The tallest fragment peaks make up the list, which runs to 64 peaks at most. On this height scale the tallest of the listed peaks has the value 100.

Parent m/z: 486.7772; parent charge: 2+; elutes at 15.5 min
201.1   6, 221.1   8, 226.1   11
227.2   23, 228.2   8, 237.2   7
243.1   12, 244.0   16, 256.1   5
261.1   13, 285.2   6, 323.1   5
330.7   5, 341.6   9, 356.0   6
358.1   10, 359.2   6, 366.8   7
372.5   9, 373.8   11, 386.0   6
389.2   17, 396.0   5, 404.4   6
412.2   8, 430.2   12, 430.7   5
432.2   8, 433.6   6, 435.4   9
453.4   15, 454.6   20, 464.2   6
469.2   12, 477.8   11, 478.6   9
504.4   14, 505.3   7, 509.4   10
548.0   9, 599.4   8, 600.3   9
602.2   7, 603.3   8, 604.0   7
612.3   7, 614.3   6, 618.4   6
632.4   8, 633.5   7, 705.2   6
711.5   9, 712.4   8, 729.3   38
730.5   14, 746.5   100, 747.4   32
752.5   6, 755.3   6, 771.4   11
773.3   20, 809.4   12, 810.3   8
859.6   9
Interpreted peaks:
b2 227.2
y2-18 243.1
y2 261.1
b3-18 323.1
y6^2+ 373.8
y3 389.2
b4 469.2
p-18^2+ 477.8
y4 504.4
y5-18 614.3
y5 632.4
y6-17 729.3
y6-17 13C 730.5
y6 746.5
y6 13C 747.4
b7-17 809.4
y7 859.6
Candidate: LINQDKNK
Assignment confidence: 0.99
Modified residues: none
Intensity explained: 46%
Bond coverage: 6 of 7
Stretches of unproven order: N7-K8

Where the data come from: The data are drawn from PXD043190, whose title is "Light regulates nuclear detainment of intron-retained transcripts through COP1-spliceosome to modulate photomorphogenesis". Derived from Arabidopsis thaliana. The sample: genotype: DCS5 overexpression (YFP tag); treatment: immunoprecipitation bait DCS5 (YFP tag). The sample was digested using trypsin. Instrument = Orbitrap Fusion; fragmentation = HCD. The fragment scans are low resolution (about ±0.5 m/z).